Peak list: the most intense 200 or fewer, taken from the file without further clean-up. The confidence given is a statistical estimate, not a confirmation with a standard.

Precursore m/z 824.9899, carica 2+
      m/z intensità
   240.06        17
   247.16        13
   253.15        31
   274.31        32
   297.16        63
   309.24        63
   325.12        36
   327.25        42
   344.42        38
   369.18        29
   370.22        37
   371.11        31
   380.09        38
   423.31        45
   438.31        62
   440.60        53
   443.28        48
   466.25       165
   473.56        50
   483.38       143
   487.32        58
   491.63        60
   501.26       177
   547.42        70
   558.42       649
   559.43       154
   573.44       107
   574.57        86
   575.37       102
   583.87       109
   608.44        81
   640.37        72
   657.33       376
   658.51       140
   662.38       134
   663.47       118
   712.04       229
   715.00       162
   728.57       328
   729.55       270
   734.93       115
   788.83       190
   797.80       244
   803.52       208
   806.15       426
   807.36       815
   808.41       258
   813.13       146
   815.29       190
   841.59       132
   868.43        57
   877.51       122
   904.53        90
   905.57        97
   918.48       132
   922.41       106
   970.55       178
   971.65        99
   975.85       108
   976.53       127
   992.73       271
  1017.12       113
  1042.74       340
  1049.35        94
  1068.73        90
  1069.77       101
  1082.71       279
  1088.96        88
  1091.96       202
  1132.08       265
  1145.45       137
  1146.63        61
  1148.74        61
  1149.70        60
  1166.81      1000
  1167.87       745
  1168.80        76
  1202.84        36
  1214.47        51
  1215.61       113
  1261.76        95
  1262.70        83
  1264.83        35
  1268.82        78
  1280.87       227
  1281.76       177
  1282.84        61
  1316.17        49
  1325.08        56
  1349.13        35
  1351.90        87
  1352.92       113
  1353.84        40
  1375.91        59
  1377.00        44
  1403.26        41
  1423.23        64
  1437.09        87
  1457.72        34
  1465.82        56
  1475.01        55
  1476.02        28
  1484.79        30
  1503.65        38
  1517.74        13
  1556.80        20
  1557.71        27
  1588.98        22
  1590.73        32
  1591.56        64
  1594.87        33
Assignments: {"274.31": "y2", "466.25": "b5-NH3", "483.38": "b5", "501.26": "y4", "558.42": "y5", "559.43": "y5 isotope", "583.87": "y11++", "640.37": "y6-NH3", "657.33": "y6", "658.51": "y6 isotope", "662.38": "b7-NH3", "712.04": "y14++", "728.57": "y7", "841.59": "y8", "904.53": "b9-NH3", "970.55": "y9", "971.65": "y9 isotope", "992.73": "b10", "1069.77": "y10", "1166.81": "y11", "1167.87": "y11 isotope", "1280.87": "y12", "1281.76": "y12 isotope", "1351.90": "y13", "1375.91": "b14", "1377.00": "b14 isotope", "1475.01": "b15", "1476.02": "b15 isotope"}
Leading candidate: LIAANPVELAVGNIVR - confident
Modified residues: none | Molecular formula: C74H129N21O21 | Theoretical neutral mass: 1647.9672 Da | Bonds covered: 13 of 15 | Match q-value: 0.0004 | Measured neutral mass: 1647.965 Da

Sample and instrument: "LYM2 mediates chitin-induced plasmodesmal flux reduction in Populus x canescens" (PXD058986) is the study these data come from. Species sampled: Populus tremula x Populus alba. Conditions of this sample: strain: INRA 717-1B4; material: leaf; extract: chitin bead affinity pull-down, SDS-PAGE gel slice in-gel tryptic digest. Protease for the digest: trypsin. Instrument = LTQ Orbitrap Velos. Fragment m/z values are accurate only to about 0.5.